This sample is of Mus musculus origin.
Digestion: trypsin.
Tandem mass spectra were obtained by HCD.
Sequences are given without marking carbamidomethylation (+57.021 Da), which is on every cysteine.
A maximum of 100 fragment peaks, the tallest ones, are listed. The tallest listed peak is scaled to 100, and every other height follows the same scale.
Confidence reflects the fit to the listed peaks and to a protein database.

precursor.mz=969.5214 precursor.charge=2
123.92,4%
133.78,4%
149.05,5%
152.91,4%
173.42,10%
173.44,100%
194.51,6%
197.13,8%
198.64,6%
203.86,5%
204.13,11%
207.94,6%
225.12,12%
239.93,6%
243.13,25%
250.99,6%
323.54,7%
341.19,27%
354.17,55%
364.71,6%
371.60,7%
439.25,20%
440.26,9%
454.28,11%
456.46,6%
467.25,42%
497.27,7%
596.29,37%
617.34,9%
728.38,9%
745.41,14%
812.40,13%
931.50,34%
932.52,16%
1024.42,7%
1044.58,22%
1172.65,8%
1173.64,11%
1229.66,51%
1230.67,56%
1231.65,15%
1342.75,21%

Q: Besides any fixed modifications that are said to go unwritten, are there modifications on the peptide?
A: Yes, the following: cyclisation to pyroglutamate on the N-terminus.

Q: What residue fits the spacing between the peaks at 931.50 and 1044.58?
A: Difference 113.08, in line with leucine or isoleucine (L/I) (residue mass 113.08).

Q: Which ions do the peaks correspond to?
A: 204.13 -> y2 +GK | 341.19 -> y3 +H | 454.28 -> y4 +L | 617.34 -> y5 +Y | 745.41 -> y6 +Q | 931.50 -> y8 +SV | 1044.58 -> y9 +L | 1172.65 -> y10 +Q | 1229.66 -> y11 +G | 1342.75 -> y12 +I | 225.12 -> b2 +(pyro)-QL | 354.17 -> b3 +E | 467.25 -> b4 +L | 596.29 -> b5 +E | 728.38 -> y6-NH3 | 197.13 -> a2 | 439.25 -> a4 | 243.13 -> LE internal | 1173.64 -> y10 M+1 | 1230.67 -> y11 M+1

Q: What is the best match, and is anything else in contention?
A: (pyro)-QLELEIGQLSVQYLHGK, 0.99

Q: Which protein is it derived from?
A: Coiled-coil domain-containing protein 13 (Ccdc13, D3YV10), residues 446 to 462.

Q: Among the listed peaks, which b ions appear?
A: b2, b3, b4 and b5.

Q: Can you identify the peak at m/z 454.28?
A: It is y4 at m/z 454.28: the last 4 residues (LHGK), charge 1+.

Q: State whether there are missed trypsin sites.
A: No site was missed.